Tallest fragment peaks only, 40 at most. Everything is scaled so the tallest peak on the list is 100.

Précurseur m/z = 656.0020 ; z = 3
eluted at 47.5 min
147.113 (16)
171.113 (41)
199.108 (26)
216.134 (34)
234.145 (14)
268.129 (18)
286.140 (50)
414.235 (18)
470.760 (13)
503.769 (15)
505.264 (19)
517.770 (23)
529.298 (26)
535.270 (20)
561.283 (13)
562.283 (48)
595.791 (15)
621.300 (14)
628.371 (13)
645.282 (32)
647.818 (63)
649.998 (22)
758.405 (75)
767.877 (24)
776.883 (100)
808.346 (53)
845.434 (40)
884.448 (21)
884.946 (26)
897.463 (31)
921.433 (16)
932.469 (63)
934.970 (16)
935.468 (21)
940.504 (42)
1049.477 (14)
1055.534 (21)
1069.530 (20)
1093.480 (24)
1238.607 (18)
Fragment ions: 147.113: y1, 234.145: y2, 505.264: y5, 562.283: y6, 758.405: y8, 845.434: y9, 932.469: y10, 1069.530: y11, 535.270: y11++, 776.883: y16++, 884.448: y18++, 934.970: y19++, 199.108: b2, 286.140: b3, 414.235: b4, 897.463: b9, 517.770: b10++, 561.283: b11++, 216.134: y2-H2O, 767.877: y16-H2O++, 268.129: b3-H2O, 595.791: b12-H2O++, 171.113: a2, 649.998: parent-H2O+++, 621.300: PEGSLH internal, 884.946: y18++ isotope, 935.468: y19++ isotope
Best match: PTSKPEGSLHSSPVGPSSSK, almost certain
Modifications: none | Molecular formula: C83H136N24O31 | Calculated monoisotopic mass: 1964.9803 Da | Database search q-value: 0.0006 | Protein: Zinc finger CCCH domain-containing protein 4 (ZC3H4, Q9UPT8) | Location: 897-916 | Measured neutral mass: 1964.984 Da | Residues whose order the peaks leave open: P5-L9, P13-V14, P16-S18

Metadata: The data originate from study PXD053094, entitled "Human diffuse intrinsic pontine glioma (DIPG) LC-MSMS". organism=Homo sapiens. Proteins were proteolysed with trypsin. How were the spectra acquired? On Q Exactive HF, using HCD.